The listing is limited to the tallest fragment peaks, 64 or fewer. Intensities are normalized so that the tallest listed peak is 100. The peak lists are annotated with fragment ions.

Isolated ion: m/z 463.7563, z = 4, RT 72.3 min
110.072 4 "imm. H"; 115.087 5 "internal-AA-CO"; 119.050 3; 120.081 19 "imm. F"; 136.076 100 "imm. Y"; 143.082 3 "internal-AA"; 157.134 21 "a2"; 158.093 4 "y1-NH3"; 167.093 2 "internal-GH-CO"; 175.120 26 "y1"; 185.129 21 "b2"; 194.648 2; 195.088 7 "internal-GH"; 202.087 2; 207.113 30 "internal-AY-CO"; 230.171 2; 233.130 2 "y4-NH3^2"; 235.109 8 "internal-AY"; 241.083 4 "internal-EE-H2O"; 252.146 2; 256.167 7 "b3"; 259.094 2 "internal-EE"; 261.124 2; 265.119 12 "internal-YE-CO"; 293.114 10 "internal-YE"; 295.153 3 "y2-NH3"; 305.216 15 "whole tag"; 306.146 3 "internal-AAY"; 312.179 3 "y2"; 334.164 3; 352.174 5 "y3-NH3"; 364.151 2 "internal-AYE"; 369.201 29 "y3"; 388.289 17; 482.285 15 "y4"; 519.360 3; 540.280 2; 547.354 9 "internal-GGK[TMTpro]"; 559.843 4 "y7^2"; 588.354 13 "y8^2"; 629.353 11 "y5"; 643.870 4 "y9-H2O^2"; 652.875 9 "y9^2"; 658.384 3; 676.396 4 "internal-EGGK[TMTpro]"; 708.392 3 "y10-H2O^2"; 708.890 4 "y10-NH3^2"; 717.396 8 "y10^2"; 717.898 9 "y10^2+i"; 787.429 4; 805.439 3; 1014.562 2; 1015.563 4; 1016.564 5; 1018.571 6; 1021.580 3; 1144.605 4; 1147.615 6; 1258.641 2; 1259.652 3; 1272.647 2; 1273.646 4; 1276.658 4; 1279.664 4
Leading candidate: IAAYEEGGK[TMTpro]FIGHR - 0.99
Modifications: a TMTpro tag on K9 | Matched intensity: 82% | Bond coverage: 11 of 13 | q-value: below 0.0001 | Measured neutral mass: 1850.996 Da

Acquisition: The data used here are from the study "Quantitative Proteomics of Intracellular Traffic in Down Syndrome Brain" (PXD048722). Taxonomy: Mus musculus. Cortex synaptic (Triton-insoluble) fraction; urea/thiourea extraction, barocycler trypsin digestion, TMTpro 16plex labelling, high-pH reversed-phase fractionation with concatenation; nanoLC C18 on Orbitrap Eclipse with FAIMS (CV -45/-60/-75), HCD MS2. Conditions of this sample: strain: Ts65Dn x B6C3F1 offspring; material: cerebral cortex synaptic fraction; extract: Triton-insoluble synaptic fraction. The peptides result from digestion with trypsin.